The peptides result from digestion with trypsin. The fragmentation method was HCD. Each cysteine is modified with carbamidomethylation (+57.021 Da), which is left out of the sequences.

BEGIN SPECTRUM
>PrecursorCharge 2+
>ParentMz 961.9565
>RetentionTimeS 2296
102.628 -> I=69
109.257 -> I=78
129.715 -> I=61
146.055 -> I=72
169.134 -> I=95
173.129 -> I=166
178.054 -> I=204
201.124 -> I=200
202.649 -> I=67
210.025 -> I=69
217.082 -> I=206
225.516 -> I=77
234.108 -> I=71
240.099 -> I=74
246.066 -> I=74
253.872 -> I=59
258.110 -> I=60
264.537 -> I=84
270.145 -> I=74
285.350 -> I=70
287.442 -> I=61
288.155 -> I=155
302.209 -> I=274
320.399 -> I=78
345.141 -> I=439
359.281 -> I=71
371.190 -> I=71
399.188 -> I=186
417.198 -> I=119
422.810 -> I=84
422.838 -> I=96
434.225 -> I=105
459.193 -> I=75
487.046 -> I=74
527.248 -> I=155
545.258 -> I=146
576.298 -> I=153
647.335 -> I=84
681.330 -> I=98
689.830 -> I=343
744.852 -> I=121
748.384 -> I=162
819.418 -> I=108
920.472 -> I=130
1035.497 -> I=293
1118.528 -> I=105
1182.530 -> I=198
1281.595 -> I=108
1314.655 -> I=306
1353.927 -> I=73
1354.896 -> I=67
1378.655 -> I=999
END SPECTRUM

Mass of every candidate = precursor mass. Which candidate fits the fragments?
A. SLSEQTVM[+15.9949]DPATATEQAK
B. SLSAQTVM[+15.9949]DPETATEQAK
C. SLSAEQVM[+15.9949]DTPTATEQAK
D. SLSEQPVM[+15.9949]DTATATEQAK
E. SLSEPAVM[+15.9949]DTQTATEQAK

Candidate D.

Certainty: almost certain, 99%
What each peak is: 1378.66 -> y13 | 345.14 -> SEQ internal | 689.83 -> y13 2+ | 1314.66 -> y13-CH4SO | 1035.50 -> y10 | 217.08 -> SE internal | 201.12 -> b2 | 1182.53 -> y11 | 399.19 -> b4-H2O | 173.13 -> a2 | 748.38 -> y7 | 288.16 -> b3 | 527.25 -> b5-H2O | 576.30 -> y5 | 545.26 -> b5 | 920.47 -> y9 | 744.85 -> y14-H2O 2+ | 417.20 -> b4 | 819.42 -> y8 | 1281.60 -> y12 | 1118.53 -> y11-CH4SO | 647.34 -> y6 | 459.19 -> PVM[+15.9949]D internal | 270.15 -> b3-H2O | 240.10 -> EQ-H2O internal | 258.11 -> EQ internal